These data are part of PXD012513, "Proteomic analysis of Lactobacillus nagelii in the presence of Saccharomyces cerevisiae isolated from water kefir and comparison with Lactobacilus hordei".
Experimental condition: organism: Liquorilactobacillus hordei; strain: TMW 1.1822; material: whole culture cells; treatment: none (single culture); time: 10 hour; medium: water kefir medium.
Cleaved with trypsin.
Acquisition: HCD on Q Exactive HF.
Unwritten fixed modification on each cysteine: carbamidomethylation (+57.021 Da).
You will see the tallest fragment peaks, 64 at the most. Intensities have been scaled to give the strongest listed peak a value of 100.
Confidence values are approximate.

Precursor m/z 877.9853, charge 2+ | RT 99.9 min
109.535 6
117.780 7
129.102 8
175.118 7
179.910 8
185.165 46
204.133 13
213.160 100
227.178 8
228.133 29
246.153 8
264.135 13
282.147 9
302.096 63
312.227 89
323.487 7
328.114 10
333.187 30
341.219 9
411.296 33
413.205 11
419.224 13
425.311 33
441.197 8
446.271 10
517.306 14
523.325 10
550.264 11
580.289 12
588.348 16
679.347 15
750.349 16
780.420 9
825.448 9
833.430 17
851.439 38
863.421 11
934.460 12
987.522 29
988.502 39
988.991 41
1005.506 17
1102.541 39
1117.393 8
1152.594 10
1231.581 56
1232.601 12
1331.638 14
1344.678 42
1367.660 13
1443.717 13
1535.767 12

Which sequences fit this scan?
VLVVLEDGNDLAALSAR (very high)

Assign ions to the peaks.
175.118 = y1, 246.153 = y2, 333.187 = y3, 446.271 = y4, 517.306 = y5, 588.348 = y6, 987.522 = y10, 1102.541 = y11, 1231.581 = y12, 1344.678 = y13, 1443.717 = y14, 213.160 = b2, 312.227 = b3, 411.296 = b4, 185.165 = a2, 302.096 = EDG internal, 425.311 = LVVL internal